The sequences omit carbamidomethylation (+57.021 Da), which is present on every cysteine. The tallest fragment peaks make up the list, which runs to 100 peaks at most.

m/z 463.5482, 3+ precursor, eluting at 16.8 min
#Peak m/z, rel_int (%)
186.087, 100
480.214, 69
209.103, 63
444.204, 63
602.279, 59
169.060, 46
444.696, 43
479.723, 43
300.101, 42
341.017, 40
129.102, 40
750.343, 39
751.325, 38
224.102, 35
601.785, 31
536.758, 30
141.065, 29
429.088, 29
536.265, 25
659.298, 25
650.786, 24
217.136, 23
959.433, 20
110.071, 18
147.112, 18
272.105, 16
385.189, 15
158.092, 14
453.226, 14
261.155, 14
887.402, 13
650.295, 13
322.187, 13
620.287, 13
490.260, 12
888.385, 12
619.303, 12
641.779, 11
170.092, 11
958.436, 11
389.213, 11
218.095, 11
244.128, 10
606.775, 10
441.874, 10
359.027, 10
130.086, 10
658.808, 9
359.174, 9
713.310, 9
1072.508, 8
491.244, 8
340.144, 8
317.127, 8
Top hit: ANMLAHMETQ[Deamidated]NK 35%
Fragment assignments:
| m/z | ion |
|---|---|
| 147.112 | y1 |
| 261.155 | y2 |
| 491.244 | y4 |
| 620.287 | y5 |
| 751.325 | y6 |
| 888.385 | y7 |
| 444.696 | y7^2+ |
| 480.214 | y8^2+ |
| 1072.508 | y9 |
| 536.758 | y9^2+ |
| 602.279 | y10^2+ |
| 659.298 | y11^2+ |
| 186.087 | b2 |
| 317.127 | b3 |
| 129.102 | y1-18 |
| 130.086 | y1-17 |
| 244.128 | y2-17 |
| 650.295 | y11-18^2+ |
| 650.786 | y11-17^2+ |
| 169.060 | b2-17 |
| 300.101 | b3-17 |
| 158.092 | a2 |
| 209.103 | int(AH) |
| 322.187 | int(LAH) |
| 340.144 | int(AHM) |
| 359.174 | int(NML) |
| 453.226 | int(MLAH) |
| 110.071 | H immonium |

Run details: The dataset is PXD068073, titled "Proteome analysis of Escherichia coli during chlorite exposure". Species sampled: Escherichia coli. Digestion protease: trypsin. Instrument | Orbitrap Astral.